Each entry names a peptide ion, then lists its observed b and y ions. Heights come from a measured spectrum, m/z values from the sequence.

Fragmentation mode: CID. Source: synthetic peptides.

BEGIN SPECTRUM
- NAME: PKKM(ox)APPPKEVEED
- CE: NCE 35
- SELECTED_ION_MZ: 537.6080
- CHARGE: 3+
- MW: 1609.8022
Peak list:
| 226.155 | 2 | = b2
| 263.087 | 3 | = y2
| 286.665 | 1 | = b5(2+)
| 335.191 | 8 | = b6(2+)
| 374.672 | 2 | = y6(2+)
| 383.718 | 19 | = b7(2+)
| 392.130 | 2 | = y3
| 423.198 | 4 | = y7(2+)
| 432.244 | 1 | = b8(2+)
| 471.724 | 11 | = y8(2+)
| 496.292 | 3 | = b9(2+)
| 501.285 | 1 | = b4
| 520.251 | 36 | = y9(2+)
| 555.769 | 2 | = y10(2+)
| 560.813 | 2 | = b10(2+)
| 572.323 | 7 | = b5
| 610.347 | 13 | = b11(2+)
| 669.375 | 2 | = b6
| 674.868 | 72 | = b12(2+)
| 693.334 | 6 | = y12(2+)
| 739.390 | 100 | = b13(2+)
| 748.336 | 6 | = y6
| 757.382 | 3 | = y13(2+)
| 845.389 | 12 | = y7
| 942.441 | 7 | = y8
| 1039.494 | 1 | = y9
END SPECTRUM

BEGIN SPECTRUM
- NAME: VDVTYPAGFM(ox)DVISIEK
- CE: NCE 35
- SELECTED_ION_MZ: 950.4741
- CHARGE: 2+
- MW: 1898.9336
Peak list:
| 415.219 | 2 | = b4
| 476.271 | 5 | = y4
| 578.282 | 13 | = b5
| 589.356 | 2 | = y5
| 661.837 | 19 | = y12(2+)
| 743.368 | 8 | = y13(2+)
| 746.372 | 1 | = b7
| 793.892 | 6 | = y14(2+)
| 803.451 | 2 | = y7
| 843.426 | 2 | = y15(2+)
| 1097.555 | 3 | = y9
| 1154.576 | 9 | = y10
| 1225.613 | 3 | = y11
| 1322.666 | 100 | = y12
| 1424.677 | 3 | = b13
| 1485.729 | 5 | = y13
| 1624.793 | 1 | = b15
END SPECTRUM

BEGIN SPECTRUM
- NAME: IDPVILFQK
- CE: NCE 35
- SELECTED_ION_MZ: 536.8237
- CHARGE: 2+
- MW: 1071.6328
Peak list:
| 229.118 | 6 | = b2
| 422.768 | 100 | = y7(2+)
| 425.239 | 2 | = b4
| 480.282 | 2 | = y8(2+)
| 648.408 | 4 | = y5
| 651.408 | 3 | = b6
| 844.529 | 21 | = y7
END SPECTRUM